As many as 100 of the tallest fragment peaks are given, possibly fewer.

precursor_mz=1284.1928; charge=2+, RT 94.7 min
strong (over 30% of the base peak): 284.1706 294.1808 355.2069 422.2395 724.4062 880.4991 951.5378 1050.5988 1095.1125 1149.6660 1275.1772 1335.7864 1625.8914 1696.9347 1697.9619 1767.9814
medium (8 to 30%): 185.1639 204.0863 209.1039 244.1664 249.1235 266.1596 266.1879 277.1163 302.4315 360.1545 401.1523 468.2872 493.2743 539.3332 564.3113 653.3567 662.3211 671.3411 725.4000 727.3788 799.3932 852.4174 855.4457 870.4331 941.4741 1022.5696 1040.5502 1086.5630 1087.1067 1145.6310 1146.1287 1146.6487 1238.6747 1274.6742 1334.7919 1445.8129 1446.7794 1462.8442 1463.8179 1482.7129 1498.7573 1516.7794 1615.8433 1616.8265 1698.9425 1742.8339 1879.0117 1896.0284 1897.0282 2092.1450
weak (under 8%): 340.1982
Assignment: EFTPPVQAAYQK(+58.01)VVAGVANALAHK
Confidence: medium
Matched peaks:
y2: 284.1706
y3: 355.2069
y4: 468.2872
y5: 539.3332
y7: 724.4062
y9: 880.4991
y10: 951.5378
y11: 1050.5988
y12: 1149.6660
y13: 1335.7864
y14: 1463.8179
y16: 1697.9619
y18: 1897.0282
y22^2: 1146.1287
b2: 277.1163
b6: 671.3411
b7: 799.3932
b8: 870.4331
b9: 941.4741
b14: 1616.8265
y2-H2O: 266.1596
y14-NH3: 1446.7794
y21-NH3^2: 1087.1067
b3-H2O: 360.1545
b8-H2O: 852.4174
a2: 249.1235
prec-H2O^2: 1275.1772
AH internal: 209.1039
PPV internal: 294.1808
PPVQ internal: 422.2395
PPVQA internal: 493.2743
PPVQAA internal: 564.3113

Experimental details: Biological source: Homo sapiens. Experimental condition: material: wound fluid; clinical group: fingertip amputation wound; treatment: silicone finger cap. The proteins underwent trypsin digestion. The data come from Q Exactive HF.